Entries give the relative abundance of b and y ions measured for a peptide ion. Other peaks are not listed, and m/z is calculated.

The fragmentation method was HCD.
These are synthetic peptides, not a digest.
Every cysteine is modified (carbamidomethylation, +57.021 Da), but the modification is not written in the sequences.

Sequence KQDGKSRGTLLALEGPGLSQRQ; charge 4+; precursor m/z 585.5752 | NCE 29
147.076 15 y1
257.161 2 b2
259.638 3 y4^2
303.178 5 y2
316.180 3 y5^2
372.188 5 b3
393.217 80 y7^2
395.563 2 b11^3
419.242 5 b12^3
421.728 30 y8^2
429.209 1 b4
431.236 14 y3
456.937 2 b13^3
479.757 1 b9^2
486.249 2 y9^2
499.951 4 b14^3
518.268 84 y4
518.958 5 b15^3
536.299 6 b10^2
551.309 2 b16^3
570.316 5 b17^3
592.841 18 b11^2
628.359 100 b12^2
631.352 22 y5
684.902 58 b13^2
688.374 47 y6
691.394 1 y13^2
731.741 5 b21^3
749.423 39 b14^2
770.428 4 y15^2
777.934 61 b15^2
785.426 35 y7
842.448 28 y8
854.971 31 b17^2
911.513 1 b18^2
971.490 8 y9
1184.675 2 b11

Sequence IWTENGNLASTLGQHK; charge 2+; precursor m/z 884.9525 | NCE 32
147.113 9 y1
284.172 62 y2
300.171 96 b2
401.218 26 b3
412.230 7 y3
469.252 73 y4
582.336 34 y5
620.326 6 y12^2
644.304 4 b5
683.383 29 y6
684.847 4 y13^2
701.325 3 b6
735.371 27 y14^2
770.416 86 y7
811.900 7 b15^2
815.368 6 b7
828.410 17 y15^2
841.453 100 y8
928.452 5 b8
954.537 42 y9
999.489 2 b9
1068.580 25 y10
1125.601 53 y11
1239.644 52 y12
1368.687 27 y13
1469.734 73 y14

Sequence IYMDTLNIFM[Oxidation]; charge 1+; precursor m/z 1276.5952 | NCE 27
166.053 9 y1
277.155 15 b2
313.122 73 y2
408.195 6 b3
426.206 13 y3
523.222 21 b4
540.249 38 y4
624.270 42 b5
653.333 16 y5
737.354 39 b6
754.380 6 y6
851.397 93 b7
869.407 2 y7
964.481 100 b8
1000.448 4 y8
1111.549 12 b9

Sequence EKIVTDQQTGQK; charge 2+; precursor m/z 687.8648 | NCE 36
147.113 10 y1
258.145 43 b2
275.171 4 y2
332.193 23 y3
371.229 75 b3
433.241 44 y4
470.297 11 b4
561.299 14 y5
623.344 5 y11^2
686.372 2 b6
689.358 29 y6
804.385 29 y7
905.432 100 y8
1004.501 91 y9
1100.558 5 b10
1117.585 48 y10

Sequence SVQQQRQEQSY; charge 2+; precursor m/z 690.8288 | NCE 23
182.081 7 y1
187.108 15 b2
269.113 44 y2
315.166 19 b3
397.172 22 y3
443.225 8 b4
492.746 10 b8^2
526.214 7 y4
533.749 3 y8^2
556.776 87 b9^2
571.283 13 b5
597.779 77 y9^2
600.292 100 b10^2
647.313 3 y10^2
654.273 7 y5
727.385 15 b6
810.374 21 y6
855.443 20 b7
938.433 17 y7
984.486 40 b8
1066.491 28 y8
1112.544 43 b9
1194.550 12 y9
1199.576 3 b10

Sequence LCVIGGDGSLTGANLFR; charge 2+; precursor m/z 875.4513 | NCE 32
175.119 11 y1
274.122 84 b2
322.187 3 y2
373.190 64 b3
435.271 4 y3
549.314 5 y4
620.352 4 y5
677.373 14 y6
778.421 19 y7
891.505 10 y8
978.537 5 y9
1035.558 36 y10
1150.585 10 y11
1207.607 32 y12
1264.628 100 y13
1377.712 45 y14
1476.781 18 y15